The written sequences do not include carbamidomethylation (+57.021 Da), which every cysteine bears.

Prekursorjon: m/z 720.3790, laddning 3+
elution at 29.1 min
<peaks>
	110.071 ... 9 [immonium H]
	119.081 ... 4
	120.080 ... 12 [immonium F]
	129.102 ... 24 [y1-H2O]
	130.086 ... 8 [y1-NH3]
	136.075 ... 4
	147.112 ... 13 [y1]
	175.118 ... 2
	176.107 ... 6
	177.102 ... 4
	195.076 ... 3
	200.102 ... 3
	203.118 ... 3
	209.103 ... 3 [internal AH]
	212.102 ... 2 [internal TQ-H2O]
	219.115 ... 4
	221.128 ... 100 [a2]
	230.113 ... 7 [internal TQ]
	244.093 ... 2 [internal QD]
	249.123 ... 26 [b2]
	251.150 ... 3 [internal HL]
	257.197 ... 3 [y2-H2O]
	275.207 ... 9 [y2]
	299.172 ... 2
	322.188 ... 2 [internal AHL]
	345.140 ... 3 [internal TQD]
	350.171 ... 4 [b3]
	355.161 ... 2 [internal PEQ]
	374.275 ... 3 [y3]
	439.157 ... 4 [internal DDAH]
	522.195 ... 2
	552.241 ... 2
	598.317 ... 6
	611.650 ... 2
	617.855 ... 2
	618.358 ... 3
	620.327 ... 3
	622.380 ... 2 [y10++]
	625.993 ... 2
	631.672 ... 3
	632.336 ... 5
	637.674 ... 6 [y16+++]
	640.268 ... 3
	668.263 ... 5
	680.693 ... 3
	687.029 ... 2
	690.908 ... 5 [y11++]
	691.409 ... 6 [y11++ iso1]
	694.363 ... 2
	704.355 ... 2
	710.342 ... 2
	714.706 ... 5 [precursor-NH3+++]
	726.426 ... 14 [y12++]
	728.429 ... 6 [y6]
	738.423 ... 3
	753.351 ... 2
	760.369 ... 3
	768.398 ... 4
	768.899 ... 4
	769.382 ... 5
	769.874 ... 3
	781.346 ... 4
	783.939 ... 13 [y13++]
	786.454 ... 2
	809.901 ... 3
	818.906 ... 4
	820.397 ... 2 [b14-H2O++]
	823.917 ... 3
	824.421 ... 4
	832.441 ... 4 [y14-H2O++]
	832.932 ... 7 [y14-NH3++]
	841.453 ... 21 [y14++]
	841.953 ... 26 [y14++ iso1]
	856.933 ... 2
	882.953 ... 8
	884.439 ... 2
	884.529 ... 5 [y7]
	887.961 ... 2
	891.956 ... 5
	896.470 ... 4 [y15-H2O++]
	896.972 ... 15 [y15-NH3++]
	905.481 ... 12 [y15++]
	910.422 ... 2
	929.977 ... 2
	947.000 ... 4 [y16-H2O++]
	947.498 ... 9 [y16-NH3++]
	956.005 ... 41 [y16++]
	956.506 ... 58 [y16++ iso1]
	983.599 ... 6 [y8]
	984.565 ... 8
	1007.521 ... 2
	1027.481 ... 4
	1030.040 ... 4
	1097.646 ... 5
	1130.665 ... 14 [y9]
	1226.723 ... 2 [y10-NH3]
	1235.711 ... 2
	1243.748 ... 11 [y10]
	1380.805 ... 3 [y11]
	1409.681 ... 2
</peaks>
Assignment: TFTQDDAHLFVRPEQVKK
P(correct): 99%
Runners-up: none close
Mods: none
Formula: C97H151N27O29
Calculated mass: 2158.1171 Da
Precursor error: -0.9 ppm
Bond coverage: 14 of 17
From protein: Threonine--tRNA ligase (thrS, A0A0S3UHV0)
Location: 383-400
Protein's organism: Prevotella intermedia
Neutral mass: 2158.115 Da
Order not fixed by the main ion series: T1-F2, P13-Q15

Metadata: This one is from Prevotella intermedia ATCC 25611 = DSM 20706. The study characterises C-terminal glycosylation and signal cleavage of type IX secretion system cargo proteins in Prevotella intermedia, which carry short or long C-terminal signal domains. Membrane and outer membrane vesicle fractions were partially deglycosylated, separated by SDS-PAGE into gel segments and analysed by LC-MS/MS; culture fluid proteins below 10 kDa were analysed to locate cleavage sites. Recorded for this sample: strain: ATCC 25611; medium: brain-heart infusion and tryptic soy broth with hemin, vitamin K and cysteine; time: 24 h growth. The peptides come from proteins digested with trypsin. Source instrument: Orbitrap Fusion Lumos.